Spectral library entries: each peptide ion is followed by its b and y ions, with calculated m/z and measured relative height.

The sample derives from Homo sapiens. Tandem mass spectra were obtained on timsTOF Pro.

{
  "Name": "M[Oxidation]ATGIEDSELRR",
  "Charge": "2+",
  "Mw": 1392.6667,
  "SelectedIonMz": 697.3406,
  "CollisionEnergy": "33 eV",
  "masses": [444.304, 619.276, 660.379, 734.303, 821.335],
  "heights": [82, 96, 100, 29, 55],
  "ann": ["y3", "b6", "y5", "b7", "b8"]
}

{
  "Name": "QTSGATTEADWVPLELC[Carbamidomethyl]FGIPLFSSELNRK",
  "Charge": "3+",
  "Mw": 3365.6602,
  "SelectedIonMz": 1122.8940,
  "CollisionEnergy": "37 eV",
  "masses": [374.167, 445.204, 490.762, 546.252, 595.830, 833.448, 834.432, 962.406, 1060.564, 1190.653, 1260.651, 1296.170, 1586.733],
  "heights": [39, 100, 91, 54, 37, 64, 52, 64, 81, 20, 50, 9, 56],
  "ann": ["b4", "b5", "y8^2+", "b6", "y10^2+", "y7", "y14^2+", "b10", "y18^2+", "y10", "y21^2+", "y22^2+", "b15"]
}

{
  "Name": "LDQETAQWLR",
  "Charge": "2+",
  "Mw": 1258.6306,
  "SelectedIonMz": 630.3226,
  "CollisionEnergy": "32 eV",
  "masses": [288.203, 357.177, 474.282, 486.219, 587.267, 602.341, 658.304, 673.378, 774.426, 786.363, 903.468, 1031.527, 1146.554],
  "heights": [20, 52, 93, 30, 69, 100, 20, 44, 100, 29, 70, 29, 24],
  "ann": ["y2", "b3", "y3", "b4", "b5", "y4", "b6", "y5", "y6", "b7", "y7", "y8", "y9"]
}